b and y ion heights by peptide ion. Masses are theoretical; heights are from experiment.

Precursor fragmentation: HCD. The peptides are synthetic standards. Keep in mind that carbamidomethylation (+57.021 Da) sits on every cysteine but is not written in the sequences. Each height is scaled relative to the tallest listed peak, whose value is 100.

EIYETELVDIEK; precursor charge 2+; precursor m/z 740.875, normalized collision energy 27
(147.11, 5.0) "y1"
(243.13, 34.0) "b2"
(276.16, 9.0) "y2"
(389.24, 8.0) "y3"
(406.20, 8.0) "b3"
(473.76, 2.0) "y8(2+)"
(504.27, 31.0) "y4"
(535.24, 6.0) "b4"
(603.33, 24.0) "y5"
(619.81, 12.0) "y10(2+)"
(636.29, 5.0) "b5"
(716.42, 30.0) "y6"
(765.33, 3.0) "b6"
(845.46, 38.0) "y7"
(878.41, 3.0) "b7"
(946.51, 100.0) "y8"
(977.48, 2.0) "b8"
(1075.55, 57.0) "y9"
(1238.62, 87.0) "y10"

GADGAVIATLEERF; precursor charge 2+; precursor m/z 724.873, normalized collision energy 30
(129.07, 22.6) "b2"
(244.09, 34.0) "b3"
(301.11, 64.2) "b4"
(471.22, 15.1) "b6"
(584.30, 9.4) "b7"
(865.44, 100.0) "y7"
(1148.63, 9.4) "y10"
(1205.65, 7.6) "y11"
(1320.68, 3.8) "y12"

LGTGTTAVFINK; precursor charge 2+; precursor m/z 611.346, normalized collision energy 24
(147.11, 20.0) "y1"
(171.11, 38.5) "b2"
(261.16, 83.1) "y2"
(272.16, 43.1) "b3"
(329.18, 13.8) "b4"
(374.24, 40.0) "y3"
(430.23, 16.9) "b5"
(447.26, 4.6) "y8(2+)"
(521.31, 100.0) "y4"
(526.29, 50.8) "y10(2+)"
(531.28, 10.8) "b6"
(554.80, 16.9) "y11(2+)"
(620.38, 60.0) "y5"
(691.41, 63.1) "y6"
(701.38, 12.3) "b8"
(792.46, 86.1) "y7"
(848.45, 9.2) "b9"
(893.51, 40.0) "y8"
(950.53, 64.6) "y9"
(961.54, 7.7) "b10"
(1051.58, 26.1) "y10"
(1075.58, 4.6) "b11"
(1108.60, 40.0) "y11"

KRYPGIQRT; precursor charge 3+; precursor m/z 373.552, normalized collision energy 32
(120.07, 3.0) "y1"
(224.64, 1.0) "b3(2+)"
(276.17, 11.0) "y2"
(285.20, 9.0) "b2"
(301.67, 5.0) "b5(2+)"
(336.20, 8.0) "y6(2+)"
(358.22, 1.0) "b6(2+)"
(404.23, 100.0) "y3"
(422.25, 1.0) "b7(2+)"
(448.27, 7.0) "b3"
(495.78, 27.0) "y8(2+)"
(500.30, 3.0) "b8(2+)"
(517.31, 35.0) "y4"
(574.33, 69.0) "y5"
(602.34, 23.0) "b5"
(671.38, 13.0) "y6"
(715.42, 2.0) "b6"
(834.45, 2.0) "y7"

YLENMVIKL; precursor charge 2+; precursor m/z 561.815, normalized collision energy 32
(132.10, 21.0) "y1"
(260.20, 73.0) "y2"
(277.15, 46.0) "b2"
(373.28, 35.0) "y3"
(406.20, 6.0) "b3"
(472.35, 12.0) "y4"
(651.28, 10.0) "b5"
(717.43, 24.0) "y6"
(750.35, 6.0) "b6"
(846.48, 100.0) "y7"
(959.56, 40.0) "y8"

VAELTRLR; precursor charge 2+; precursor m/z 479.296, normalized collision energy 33
(171.11, 42.0) "b2"
(175.12, 100.0) "y1"
(288.20, 17.0) "y2"
(300.16, 21.0) "b3"
(329.72, 34.0) "y5(2+)"
(429.76, 37.0) "y7(2+)"
(545.35, 18.0) "y4"
(670.39, 25.0) "b6"
(787.48, 15.0) "y6"
(858.52, 14.0) "y7"

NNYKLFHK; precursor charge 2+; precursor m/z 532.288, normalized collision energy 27
(147.11, 86.0) "y1"
(229.09, 100.0) "b2"
(284.17, 44.0) "y2"
(392.16, 49.0) "b3"
(418.24, 21.0) "y6(2+)"
(431.24, 38.0) "y3"
(459.24, 26.0) "b7(2+)"
(475.27, 72.0) "y7(2+)"
(520.25, 7.0) "b4"
(544.32, 71.0) "y4"
(633.34, 28.0) "b5"
(672.42, 72.0) "y5"
(780.40, 31.0) "b6"
(835.48, 98.0) "y6"
(917.46, 74.0) "b7"

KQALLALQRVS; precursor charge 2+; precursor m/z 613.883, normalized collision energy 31
(257.16, 20.0) "b2"
(328.20, 15.0) "b3"
(361.22, 8.0) "y3"
(441.28, 18.0) "b4"
(489.28, 15.0) "y4"
(511.83, 25.0) "b9(2+)"
(549.84, 3.0) "y10(2+)"
(554.37, 14.0) "b5"
(561.36, 23.0) "b10(2+)"
(602.36, 27.0) "y5"
(625.40, 8.0) "b6"
(673.40, 71.0) "y6"
(738.49, 5.0) "b7"
(786.48, 68.0) "y7"
(866.55, 3.0) "b8"
(899.57, 39.0) "y8"
(970.60, 100.0) "y9"
(1098.66, 50.0) "y10"

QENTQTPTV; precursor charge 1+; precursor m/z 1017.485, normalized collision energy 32
(219.13, 16.0) "y2"
(258.11, 33.0) "b2"
(316.19, 100.0) "y3"
(372.15, 32.0) "b3"
(417.23, 42.0) "y4"
(473.20, 40.0) "b4"
(545.29, 3.0) "y5"
(601.26, 17.0) "b5"
(702.31, 20.0) "b6"
(900.41, 3.0) "b8"

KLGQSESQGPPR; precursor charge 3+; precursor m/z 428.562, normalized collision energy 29
(175.12, 9.0) "y1"
(185.12, 7.0) "y3(2+)"
(213.63, 5.0) "y4(2+)"
(242.19, 4.0) "b2"
(272.17, 16.0) "y2"
(299.21, 1.0) "b3"
(322.17, 1.0) "b6(2+)"
(365.69, 4.0) "b7(2+)"
(369.22, 29.0) "y3"
(426.25, 100.0) "y4"
(514.30, 11.0) "b5"
(554.30, 17.0) "y5"
(641.34, 19.0) "y6"
(643.34, 19.0) "b6"
(730.37, 9.0) "b7"
(858.43, 2.0) "b8"

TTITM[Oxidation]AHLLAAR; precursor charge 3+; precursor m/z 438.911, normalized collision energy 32
(203.10, 33.0) "b2"
(246.16, 7.0) "y2"
(316.19, 2.0) "b3"
(317.19, 24.0) "y3"
(340.71, 34.0) "y6(2+)"
(376.23, 19.0) "y7(2+)"
(430.28, 54.0) "y4"
(449.75, 27.0) "y8(2+)"
(500.27, 100.0) "y9(2+)"
(543.36, 61.0) "y5"
(556.82, 29.0) "y10(2+)"
(607.34, 6.0) "y11(2+)"
(680.42, 41.0) "y6"
(751.46, 38.0) "y7"
(898.49, 6.0) "y8"
(999.54, 6.0) "y9"